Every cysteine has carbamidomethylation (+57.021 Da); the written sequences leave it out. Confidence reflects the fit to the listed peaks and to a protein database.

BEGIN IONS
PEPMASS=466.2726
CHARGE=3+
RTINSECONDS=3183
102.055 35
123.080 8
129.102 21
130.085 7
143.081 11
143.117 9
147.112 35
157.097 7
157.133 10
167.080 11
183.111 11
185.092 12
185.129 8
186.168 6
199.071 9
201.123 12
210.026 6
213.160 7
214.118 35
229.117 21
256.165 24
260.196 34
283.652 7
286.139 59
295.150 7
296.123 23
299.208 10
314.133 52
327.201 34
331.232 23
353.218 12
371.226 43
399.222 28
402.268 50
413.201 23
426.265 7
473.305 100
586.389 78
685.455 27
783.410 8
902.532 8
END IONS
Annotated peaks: 102.055 is imm E | 129.102 is y1-H2O | 130.085 is y1-NH3 | 143.081 is int(AA) | 147.112 is y1 | 157.097 is int(PS-CO) | 157.133 is int(LA-CO) | 167.080 is int(PS-H2O) | 185.092 is int(PS) | 185.129 is int(LA) | 201.123 is a2 | 213.160 is int(VL) | 214.118 is int(AAA) | 229.117 is b2 | 256.165 is int(LAA) | 260.196 is y2 | 286.139 is b3 | 296.123 is int(PSE-H2O) | 314.133 is int(PSE) | 327.201 is int(LAAA) | 331.232 is y3 | 371.226 is a4 | 399.222 is b4 | 402.268 is y4 | 413.201 is int(PSEV) | 473.305 is y5 | 586.389 is y6 | 685.455 is y7
Proposed peptides:
1. LDGIPSEVLAAALK 99%
Modified residues: none
Bond coverage: 10 of 13
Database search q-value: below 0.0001
Protein match: Polyribonucleotide nucleotidyltransferase (pnp, A0A9R0UBP2)
Protein positions: 546-559
Species: Amycolatopsis mediterranei
Neutral mass: 1395.796 Da
Residues whose order the peaks leave open: L1-D2, P5-E7

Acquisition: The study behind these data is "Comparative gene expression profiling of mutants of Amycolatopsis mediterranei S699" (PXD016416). Origin (species): Amycolatopsis mediterranei S699. Conditions of this sample: material: cells. Peptides were produced with trypsin as the protease. Data acquired on Q Exactive.